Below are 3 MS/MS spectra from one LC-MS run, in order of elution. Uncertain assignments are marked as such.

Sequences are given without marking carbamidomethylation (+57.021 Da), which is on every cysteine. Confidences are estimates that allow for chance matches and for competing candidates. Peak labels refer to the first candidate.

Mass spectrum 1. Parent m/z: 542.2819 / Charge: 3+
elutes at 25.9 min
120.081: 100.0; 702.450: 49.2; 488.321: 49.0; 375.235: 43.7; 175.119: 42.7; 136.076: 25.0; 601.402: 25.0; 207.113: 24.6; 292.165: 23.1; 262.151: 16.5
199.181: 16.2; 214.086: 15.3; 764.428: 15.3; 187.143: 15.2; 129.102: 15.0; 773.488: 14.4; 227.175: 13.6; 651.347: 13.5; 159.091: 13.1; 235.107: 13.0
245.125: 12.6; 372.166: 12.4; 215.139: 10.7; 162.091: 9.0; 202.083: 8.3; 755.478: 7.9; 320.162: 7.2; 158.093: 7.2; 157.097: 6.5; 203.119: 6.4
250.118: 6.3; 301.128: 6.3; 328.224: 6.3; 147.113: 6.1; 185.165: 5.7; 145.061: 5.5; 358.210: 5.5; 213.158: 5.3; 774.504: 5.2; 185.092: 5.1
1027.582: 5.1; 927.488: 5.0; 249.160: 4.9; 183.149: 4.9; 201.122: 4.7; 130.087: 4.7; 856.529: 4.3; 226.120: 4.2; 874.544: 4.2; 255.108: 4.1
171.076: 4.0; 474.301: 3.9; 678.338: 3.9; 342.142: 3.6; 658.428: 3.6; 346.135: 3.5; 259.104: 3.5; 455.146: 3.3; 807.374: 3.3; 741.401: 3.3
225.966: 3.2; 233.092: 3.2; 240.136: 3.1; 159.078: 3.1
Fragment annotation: no assignments
Hits: no confident match
Observed mass: 1623.824 Da

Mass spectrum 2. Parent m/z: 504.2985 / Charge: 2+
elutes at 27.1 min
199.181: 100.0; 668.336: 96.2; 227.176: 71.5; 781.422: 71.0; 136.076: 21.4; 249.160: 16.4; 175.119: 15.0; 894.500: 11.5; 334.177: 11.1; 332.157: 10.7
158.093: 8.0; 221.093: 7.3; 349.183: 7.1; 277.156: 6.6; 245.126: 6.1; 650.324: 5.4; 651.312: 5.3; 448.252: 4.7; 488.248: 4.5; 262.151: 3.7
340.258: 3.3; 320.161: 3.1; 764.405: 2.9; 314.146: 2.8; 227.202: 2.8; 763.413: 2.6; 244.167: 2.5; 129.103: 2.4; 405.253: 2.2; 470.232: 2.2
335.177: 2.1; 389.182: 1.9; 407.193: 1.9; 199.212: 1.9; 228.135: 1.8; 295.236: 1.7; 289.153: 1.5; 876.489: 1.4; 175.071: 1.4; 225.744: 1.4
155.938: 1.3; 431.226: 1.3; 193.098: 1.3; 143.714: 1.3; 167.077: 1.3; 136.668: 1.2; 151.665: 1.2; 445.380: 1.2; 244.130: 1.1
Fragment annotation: y_1 (175.119), y_6 (668.336), y_7 (781.422), y_8 (894.500), b_2 (227.176), b_3 (340.258), y_1-17 (158.093), y_6-18 (650.324), y_6-17 (651.312), y_7-18 (763.413), y_8-18 (876.489), a_2 (199.181)
Hits:
1) ILLTFSTGR [70%]
2) none of these [30%]
Observed mass: 1006.582 Da

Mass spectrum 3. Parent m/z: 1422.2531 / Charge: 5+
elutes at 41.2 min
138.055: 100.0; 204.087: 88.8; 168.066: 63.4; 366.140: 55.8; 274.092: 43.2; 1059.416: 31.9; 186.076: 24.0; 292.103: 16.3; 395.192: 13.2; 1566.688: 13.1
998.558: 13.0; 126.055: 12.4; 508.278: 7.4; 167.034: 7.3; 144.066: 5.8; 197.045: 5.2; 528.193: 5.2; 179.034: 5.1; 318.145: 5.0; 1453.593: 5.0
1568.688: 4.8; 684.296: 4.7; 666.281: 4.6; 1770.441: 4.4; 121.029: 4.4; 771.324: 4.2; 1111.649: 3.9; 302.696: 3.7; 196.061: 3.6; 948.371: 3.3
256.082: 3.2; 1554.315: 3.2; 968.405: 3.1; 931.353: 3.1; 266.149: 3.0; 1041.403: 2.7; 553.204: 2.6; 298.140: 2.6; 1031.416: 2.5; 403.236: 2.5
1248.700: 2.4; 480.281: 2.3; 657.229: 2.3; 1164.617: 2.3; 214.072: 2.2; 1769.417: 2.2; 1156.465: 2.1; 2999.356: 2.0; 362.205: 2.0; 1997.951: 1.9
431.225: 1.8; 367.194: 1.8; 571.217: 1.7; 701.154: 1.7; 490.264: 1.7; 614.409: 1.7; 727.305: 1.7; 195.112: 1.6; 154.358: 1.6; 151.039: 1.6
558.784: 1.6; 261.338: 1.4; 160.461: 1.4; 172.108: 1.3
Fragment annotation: no assignments
Hits: no reliable match
Observed mass: 7106.229 Da

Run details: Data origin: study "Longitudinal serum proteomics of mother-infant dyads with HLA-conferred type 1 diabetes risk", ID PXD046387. This one is from Homo sapiens. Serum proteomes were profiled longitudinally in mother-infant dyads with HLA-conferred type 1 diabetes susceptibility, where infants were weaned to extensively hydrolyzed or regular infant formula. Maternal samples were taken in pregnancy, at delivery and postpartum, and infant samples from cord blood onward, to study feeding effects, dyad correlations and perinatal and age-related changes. Serum diluted in 8 M urea, reduced (DTT), alkylated (IAA), trypsin digested, SepPak desalted; 500 ng on EASY-nLC 1200 with 40 cm C18 column, Q Exactive HF, data-dependent top-15 HCD. Sample conditions: material: serum; clinical group: HLA-conferred type 1 diabetes risk; time: time of delivery. Enzyme used for proteolysis: trypsin. Setup: Q Exactive HF, HCD.